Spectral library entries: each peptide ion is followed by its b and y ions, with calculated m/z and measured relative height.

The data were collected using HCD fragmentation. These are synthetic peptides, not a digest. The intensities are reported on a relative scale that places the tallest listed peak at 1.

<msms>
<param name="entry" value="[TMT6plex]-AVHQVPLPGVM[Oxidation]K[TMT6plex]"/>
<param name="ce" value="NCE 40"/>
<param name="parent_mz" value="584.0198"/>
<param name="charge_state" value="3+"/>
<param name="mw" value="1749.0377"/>
<productMz>262.159 269.171 301.207 311.693 333.200 376.276 382.734 388.731 400.276 431.261 445.273 523.311 536.329 537.335 622.380 665.393 679.401 764.462 776.454 861.514 889.538 974.598 986.591</productMz>
<y>0.03 0.17 0.16 0.02 1.00 0.19 0.21 0.48 0.45 0.02 0.01 0.14 0.04 0.81 0.03 0.44 0.14 0.21 0.24 0.02 0.02 0.02 0.04</y>
<label>"y2++" "b3++" "b1" "y3++" "b4++" "y1" "b5++" "y5++" "b2" "b6++" "y6++" "y2" "b8++" "b3" "y3" "b4" "y4" "b5" "y5" "b6" "y6" "b7" "y7"</label>
</msms>

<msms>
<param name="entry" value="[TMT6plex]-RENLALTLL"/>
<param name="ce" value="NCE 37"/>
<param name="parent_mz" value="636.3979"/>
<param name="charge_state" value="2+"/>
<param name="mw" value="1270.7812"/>
<productMz>132.102 245.186 346.234 371.724 386.271 407.243 463.785 514.309 515.314 570.851 629.357 742.441 813.478 926.562 1027.610 1140.694</productMz>
<y>0.06 0.20 0.02 0.10 0.02 0.61 0.68 1.00 0.03 0.25 0.02 0.03 0.15 0.12 0.12 0.02</y>
<label>"y1" "y2" "y3" "b4++" "b1" "b5++" "b6++" "b7++" "b2" "b8++" "b3" "b4" "b5" "b6" "b7" "b8"</label>
</msms>

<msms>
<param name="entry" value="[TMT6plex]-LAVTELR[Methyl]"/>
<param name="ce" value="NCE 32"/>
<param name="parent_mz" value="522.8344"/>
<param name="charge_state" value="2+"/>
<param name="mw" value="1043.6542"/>
<productMz>189.135 302.219 343.254 414.291 513.360 532.309 614.407 631.377 702.414 743.450 856.534</productMz>
<y>0.51 1.00 0.19 0.11 0.10 0.02 0.05 0.01 0.04 0.11 0.01</y>
<label>"y1" "y2" "b1" "b2" "b3" "y4" "b4" "y5" "y6" "b5" "b6"</label>
</msms>

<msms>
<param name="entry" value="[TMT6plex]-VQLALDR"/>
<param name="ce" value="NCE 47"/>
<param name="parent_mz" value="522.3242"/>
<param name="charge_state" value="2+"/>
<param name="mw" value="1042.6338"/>
<productMz>175.119 290.146 329.239 403.230 457.297 474.267 570.381 587.351 641.418 715.410 754.502</productMz>
<y>1.00 0.06 0.29 0.04 0.58 0.07 0.34 0.05 0.24 0.06 0.03</y>
<label>"y1" "y2" "b1" "y3" "b2" "y4" "b3" "y5" "b4" "y6" "b5"</label>
</msms>

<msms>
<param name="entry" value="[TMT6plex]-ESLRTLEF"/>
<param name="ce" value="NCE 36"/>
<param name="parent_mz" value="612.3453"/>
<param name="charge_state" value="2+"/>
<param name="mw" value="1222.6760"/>
<productMz>166.086 295.129 358.219 359.213 408.742 446.245 465.285 529.806 559.329 665.362 778.446 865.478 929.562</productMz>
<y>0.29 0.05 0.47 0.29 0.18 0.29 0.21 1.00 0.38 0.08 0.12 0.58 0.03</y>
<label>"y1" "y2" "b4++" "b1" "b5++" "b2" "b6++" "b7++" "b3" "y5" "y6" "y7" "b6"</label>
</msms>

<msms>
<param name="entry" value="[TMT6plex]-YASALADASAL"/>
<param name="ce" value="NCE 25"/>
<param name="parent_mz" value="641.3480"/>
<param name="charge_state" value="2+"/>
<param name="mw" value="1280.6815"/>
<productMz>132.102 203.139 290.171 361.208 393.234 464.271 476.235 551.303 622.340 735.424 806.461 921.488 992.525 1079.557 1150.594</productMz>
<y>0.12 0.33 0.17 0.05 0.03 0.05 0.03 0.09 0.88 1.00 0.88 0.60 0.36 0.22 0.05</y>
<label>"y1" "y2" "y3" "y4" "b1" "b2" "y5" "b3" "b4" "b5" "b6" "b7" "b8" "b9" "b10"</label>
</msms>

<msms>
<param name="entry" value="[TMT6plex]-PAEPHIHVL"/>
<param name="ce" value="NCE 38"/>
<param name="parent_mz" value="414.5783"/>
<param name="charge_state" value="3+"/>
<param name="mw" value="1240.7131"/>
<productMz>132.102 231.170 309.690 327.223 358.216 368.229 381.211 398.260 437.753 481.313 506.282 527.303 618.372 624.355 715.425 761.414 874.498</productMz>
<y>0.18 0.09 0.03 0.01 0.07 0.16 0.82 0.42 0.08 0.02 0.05 1.00 0.04 0.34 0.03 0.45 0.19</y>
<label>"y1" "y2" "y5++" "b1" "y6++" "y3" "b5++" "b2" "b6++" "y4" "b7++" "b3" "y5" "b4" "y6" "b5" "b6"</label>
</msms>

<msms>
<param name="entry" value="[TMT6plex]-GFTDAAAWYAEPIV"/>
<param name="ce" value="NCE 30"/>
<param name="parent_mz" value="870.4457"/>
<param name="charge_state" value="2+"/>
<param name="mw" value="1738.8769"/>
<productMz>231.170 328.223 650.335 721.372 792.409 863.446 1049.525 1212.589 1283.626 1412.668</productMz>
<y>0.16 1.00 0.13 0.09 0.29 0.93 0.47 0.24 0.20 0.57</y>
<label>"y2" "y3" "b4" "b5" "b6" "b7" "b8" "b9" "b10" "b11"</label>
</msms>

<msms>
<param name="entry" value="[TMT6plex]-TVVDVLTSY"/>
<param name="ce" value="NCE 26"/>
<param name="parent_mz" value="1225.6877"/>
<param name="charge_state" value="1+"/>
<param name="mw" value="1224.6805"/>
<productMz>331.218 430.286 529.355 644.382 743.450 856.534 957.582 1044.614</productMz>
<y>0.06 0.18 0.27 0.86 0.88 1.00 0.63 0.28</y>
<label>"b1" "b2" "b3" "b4" "b5" "b6" "b7" "b8"</label>
</msms>

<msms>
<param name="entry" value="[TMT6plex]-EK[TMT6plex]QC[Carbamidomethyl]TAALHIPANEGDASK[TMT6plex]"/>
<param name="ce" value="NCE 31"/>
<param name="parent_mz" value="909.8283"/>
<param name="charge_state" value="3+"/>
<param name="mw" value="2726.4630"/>
<productMz>359.213 376.276 463.308 534.345 553.307 559.288 588.826 615.830 624.345 649.372 680.887 684.359 706.393 749.416 805.958 835.436 854.484 949.479 1011.546 1020.516 1097.570 1117.569 1176.645 1230.653 1247.682 1360.766 1367.712 1497.825 1610.909</productMz>
<y>0.01 0.04 0.03 0.11 0.01 0.10 0.06 0.03 0.19 0.02 0.49 0.03 0.07 0.96 0.49 0.03 0.01 0.06 0.02 0.03 0.04 1.00 0.02 0.09 0.07 0.15 0.02 0.04 0.02</y>
<label>"b1" "y1" "y2" "y3" "b5++" "y9++" "b6++" "y10++" "b7++" "y4" "b8++" "y11++" "y5" "b9++" "b10++" "y6" "b11++" "y7" "b14++" "y8" "b16++" "y9" "b6" "y10" "b7" "b8" "y11" "b9" "b10"</label>
</msms>